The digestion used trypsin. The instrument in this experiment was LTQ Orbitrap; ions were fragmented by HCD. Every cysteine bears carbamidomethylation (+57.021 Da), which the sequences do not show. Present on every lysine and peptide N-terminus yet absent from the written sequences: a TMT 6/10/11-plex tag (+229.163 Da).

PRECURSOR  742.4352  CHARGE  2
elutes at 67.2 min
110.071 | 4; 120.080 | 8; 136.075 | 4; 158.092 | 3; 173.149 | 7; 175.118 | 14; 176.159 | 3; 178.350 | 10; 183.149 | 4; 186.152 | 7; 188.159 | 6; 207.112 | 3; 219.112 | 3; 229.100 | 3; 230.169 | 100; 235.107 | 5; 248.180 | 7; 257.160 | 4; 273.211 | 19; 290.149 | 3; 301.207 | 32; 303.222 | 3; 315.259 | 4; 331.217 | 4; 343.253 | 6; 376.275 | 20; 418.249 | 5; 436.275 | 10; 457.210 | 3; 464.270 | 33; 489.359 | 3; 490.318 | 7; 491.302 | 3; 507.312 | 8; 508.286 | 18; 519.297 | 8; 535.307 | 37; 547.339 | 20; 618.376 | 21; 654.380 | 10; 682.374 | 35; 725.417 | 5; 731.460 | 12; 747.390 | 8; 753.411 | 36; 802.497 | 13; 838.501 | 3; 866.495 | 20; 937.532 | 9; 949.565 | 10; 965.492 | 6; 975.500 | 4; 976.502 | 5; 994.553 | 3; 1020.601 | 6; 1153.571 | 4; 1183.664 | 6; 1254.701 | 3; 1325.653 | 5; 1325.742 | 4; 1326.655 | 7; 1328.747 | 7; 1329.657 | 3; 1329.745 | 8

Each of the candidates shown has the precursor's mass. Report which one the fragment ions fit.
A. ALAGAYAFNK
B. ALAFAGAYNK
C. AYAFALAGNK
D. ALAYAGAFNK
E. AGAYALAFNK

C
Matched fragment ions of the b and y series: 5 for A, 5 for B, 17 for C, 5 for D and 5 for E.

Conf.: 99%
Annotation:
- cleaved tag, 230.169
- b3, 535.307
- b5, 753.411
- b4, 682.374
- b2, 464.270
- b1, 301.207
- y4, 618.376
- y3, 547.339
- b6, 866.495
- y1, 376.275
- a1, 273.211
- y6, 802.497
- y5, 731.460
- a2, 436.275
- a4, 654.380
- y7, 949.565
- b7, 937.532
- a3, 507.312
- F immonium, 120.080
- y2, 490.318
- y8, 1020.601
- y9, 1183.664
- int. YA, 235.107
- a5, 725.417
- Y immonium, 136.075
- int. AFA, 290.149
- a6, 838.501
- b8, 994.553
- int. YA-28, 207.112
- int. AF, 219.112